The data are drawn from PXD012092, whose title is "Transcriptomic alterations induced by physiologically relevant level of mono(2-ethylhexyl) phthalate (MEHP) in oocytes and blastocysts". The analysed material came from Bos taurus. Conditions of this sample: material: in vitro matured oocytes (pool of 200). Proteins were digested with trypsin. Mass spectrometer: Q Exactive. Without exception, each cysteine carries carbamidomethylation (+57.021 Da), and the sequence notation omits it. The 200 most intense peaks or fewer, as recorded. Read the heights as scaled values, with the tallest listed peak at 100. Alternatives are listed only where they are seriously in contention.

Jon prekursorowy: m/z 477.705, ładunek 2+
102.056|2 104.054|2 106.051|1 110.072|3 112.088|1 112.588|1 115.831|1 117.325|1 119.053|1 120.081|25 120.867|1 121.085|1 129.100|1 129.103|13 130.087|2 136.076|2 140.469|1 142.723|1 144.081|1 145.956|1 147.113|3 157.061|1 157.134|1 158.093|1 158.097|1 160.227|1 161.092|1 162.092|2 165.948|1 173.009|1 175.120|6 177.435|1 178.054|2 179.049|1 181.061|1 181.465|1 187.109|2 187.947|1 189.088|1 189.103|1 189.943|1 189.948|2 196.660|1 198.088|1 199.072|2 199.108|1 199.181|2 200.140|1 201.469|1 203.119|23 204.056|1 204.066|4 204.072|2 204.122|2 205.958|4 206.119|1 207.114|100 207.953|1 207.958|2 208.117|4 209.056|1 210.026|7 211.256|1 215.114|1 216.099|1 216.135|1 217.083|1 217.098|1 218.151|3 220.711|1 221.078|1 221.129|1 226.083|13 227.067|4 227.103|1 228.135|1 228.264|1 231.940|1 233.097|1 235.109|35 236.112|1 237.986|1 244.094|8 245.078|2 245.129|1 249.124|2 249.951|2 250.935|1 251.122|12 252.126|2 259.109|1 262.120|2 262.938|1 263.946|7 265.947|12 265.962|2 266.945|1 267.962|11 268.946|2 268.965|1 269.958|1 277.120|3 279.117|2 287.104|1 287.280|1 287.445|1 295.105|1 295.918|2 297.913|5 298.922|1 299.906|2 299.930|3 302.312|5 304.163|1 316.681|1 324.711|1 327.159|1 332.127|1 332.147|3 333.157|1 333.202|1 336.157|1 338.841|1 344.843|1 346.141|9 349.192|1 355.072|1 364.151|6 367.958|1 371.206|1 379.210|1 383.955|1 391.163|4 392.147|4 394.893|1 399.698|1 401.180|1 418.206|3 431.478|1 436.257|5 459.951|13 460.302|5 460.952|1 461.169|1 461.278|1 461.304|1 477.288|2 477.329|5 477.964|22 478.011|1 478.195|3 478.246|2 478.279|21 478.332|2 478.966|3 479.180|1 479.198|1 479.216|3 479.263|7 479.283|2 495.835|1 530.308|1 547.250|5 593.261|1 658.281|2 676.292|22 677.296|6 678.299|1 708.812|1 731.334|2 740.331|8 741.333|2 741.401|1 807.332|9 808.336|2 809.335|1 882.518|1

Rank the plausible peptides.
FMEENER (prob. 99%)

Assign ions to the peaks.
- y1, 175.120
- y2, 304.163
- y3, 418.206
- y4, 547.250
- y5, 676.292
- y6, 807.332
- b2, 279.117
- y1-NH3, 158.093
- y3-NH3, 401.180
- y5-H2O, 658.281
- a2, 251.122
- E immonium, 102.056
- M immonium, 104.054
- R-NH3 immonium, 112.088
- F immonium, 120.081
- F immonium 13C, 121.085
- a2 13C, 252.126
- y5 13C, 677.296
- y5 13C2, 678.299
- y6 13C, 808.336
- y6 13C2, 809.335

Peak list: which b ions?
b2.

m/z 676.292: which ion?
m/z 676.292 is labelled y5, which refers to the last 5 residues (EENER), charge 1+.

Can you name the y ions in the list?
y1, y2, y3, y4, y5 and y6.